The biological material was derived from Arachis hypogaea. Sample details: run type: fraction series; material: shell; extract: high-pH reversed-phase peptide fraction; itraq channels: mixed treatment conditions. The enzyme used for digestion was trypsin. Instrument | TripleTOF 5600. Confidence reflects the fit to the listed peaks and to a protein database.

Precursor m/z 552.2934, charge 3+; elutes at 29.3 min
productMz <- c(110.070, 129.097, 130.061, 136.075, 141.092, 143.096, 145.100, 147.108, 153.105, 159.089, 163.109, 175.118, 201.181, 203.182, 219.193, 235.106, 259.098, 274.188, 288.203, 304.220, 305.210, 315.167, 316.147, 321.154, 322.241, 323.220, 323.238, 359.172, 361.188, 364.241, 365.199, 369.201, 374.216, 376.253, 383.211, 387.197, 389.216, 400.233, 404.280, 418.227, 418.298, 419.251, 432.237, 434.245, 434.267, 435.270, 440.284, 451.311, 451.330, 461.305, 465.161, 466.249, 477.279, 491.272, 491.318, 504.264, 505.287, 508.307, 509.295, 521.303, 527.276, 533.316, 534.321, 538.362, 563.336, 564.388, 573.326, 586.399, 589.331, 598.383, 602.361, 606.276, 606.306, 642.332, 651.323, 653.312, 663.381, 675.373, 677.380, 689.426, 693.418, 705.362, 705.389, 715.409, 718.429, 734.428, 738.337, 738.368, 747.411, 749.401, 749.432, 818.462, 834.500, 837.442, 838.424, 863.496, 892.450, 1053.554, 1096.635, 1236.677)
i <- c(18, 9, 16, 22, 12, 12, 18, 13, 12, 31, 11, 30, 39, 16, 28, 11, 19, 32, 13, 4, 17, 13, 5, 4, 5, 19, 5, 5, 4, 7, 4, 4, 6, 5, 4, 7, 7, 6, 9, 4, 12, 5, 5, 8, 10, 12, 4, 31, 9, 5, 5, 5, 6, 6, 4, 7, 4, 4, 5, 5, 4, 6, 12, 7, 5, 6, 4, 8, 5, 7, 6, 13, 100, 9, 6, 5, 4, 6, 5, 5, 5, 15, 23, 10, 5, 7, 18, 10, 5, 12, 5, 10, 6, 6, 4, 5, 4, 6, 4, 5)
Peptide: [iTRAQ8plex]-EGDVIVSFDDVR
Estimated confidence: near certain, 99%
Alternative assignments: -
Intensity explained: 23% | Cleavages seen: 8 of 11 | Order not shown by the fragments: E1-G2, S7-D9
Fragment ions: 175.118 -> y1, 274.188 -> y2, 389.216 -> y3, 738.337 -> y6, 491.272 -> b2, 606.306 -> b3, 705.362 -> b4, 818.462 -> b5, 677.380 -> a4, 465.161 -> int(SFDD), 305.210 -> intact tag